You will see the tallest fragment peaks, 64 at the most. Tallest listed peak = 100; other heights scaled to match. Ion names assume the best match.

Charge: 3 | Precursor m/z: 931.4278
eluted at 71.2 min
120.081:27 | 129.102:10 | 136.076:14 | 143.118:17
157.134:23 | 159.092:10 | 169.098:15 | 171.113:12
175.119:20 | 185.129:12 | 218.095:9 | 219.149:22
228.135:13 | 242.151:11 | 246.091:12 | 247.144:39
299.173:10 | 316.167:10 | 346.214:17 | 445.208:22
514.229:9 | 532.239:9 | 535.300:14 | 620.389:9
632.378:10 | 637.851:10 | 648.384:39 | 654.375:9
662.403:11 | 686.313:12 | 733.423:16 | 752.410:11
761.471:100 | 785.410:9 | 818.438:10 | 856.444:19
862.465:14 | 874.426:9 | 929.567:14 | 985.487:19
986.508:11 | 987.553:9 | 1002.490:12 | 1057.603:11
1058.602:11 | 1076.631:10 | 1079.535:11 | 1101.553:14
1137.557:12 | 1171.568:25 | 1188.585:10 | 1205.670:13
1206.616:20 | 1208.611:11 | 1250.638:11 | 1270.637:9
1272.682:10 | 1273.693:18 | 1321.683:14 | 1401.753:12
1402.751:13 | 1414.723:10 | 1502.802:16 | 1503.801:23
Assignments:
m/z 120.081: F immonium
m/z 159.092: W immonium
m/z 175.119: y1
m/z 219.149: a2
m/z 242.151: AVA internal
m/z 247.144: b2
m/z 346.214: b3
m/z 654.375: y6
m/z 785.410: y7
m/z 856.444: y8
m/z 985.487: y9
m/z 1171.568: y10
m/z 1270.637: y11
Leading candidate: VFVIM[Oxidation]GDGEQDEGEVWEAMTHAVAR (confidence 90%)
Molecular formula: C120H182N32O41S2
Precursor error: +1.2 ppm
Explained intensity: 24%
Cleavages seen: 9 of 24
Neutral mass: 2791.262 Da
Residues whose order the peaks leave open: V1-F2, I4-E14, T20-A24

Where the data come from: Sample conditions: organism: Metallosphaera javensis; material: whole cells; treatment: none (host monoculture). Proteins were digested with trypsin. These are HCD spectra acquired on Orbitrap Exploris 480.